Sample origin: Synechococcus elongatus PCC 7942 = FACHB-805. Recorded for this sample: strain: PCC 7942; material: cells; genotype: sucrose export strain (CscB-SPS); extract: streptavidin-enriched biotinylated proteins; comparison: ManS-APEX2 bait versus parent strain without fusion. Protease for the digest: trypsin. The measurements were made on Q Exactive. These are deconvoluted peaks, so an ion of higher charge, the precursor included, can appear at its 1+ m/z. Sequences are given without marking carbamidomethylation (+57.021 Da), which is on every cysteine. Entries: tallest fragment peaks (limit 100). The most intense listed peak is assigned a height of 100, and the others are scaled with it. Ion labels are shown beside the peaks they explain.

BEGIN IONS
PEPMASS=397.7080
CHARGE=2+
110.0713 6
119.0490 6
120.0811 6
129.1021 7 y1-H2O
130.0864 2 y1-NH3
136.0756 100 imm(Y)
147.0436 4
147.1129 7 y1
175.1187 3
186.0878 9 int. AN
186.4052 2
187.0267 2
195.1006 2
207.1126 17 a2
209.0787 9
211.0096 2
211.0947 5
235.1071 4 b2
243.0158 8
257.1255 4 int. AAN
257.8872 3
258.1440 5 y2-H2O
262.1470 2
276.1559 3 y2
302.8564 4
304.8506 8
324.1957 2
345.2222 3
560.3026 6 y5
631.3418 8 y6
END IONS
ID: YAANVEK
Certainty: probable, 95%
Modified residues: none
Elemental formula: C35H55N9O12
Calculated monoisotopic mass: 793.3970 Da
Matched intensity: 69%
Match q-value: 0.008
Measured neutral mass: 793.401 Da
Order not fixed by the main ion series: A3-V5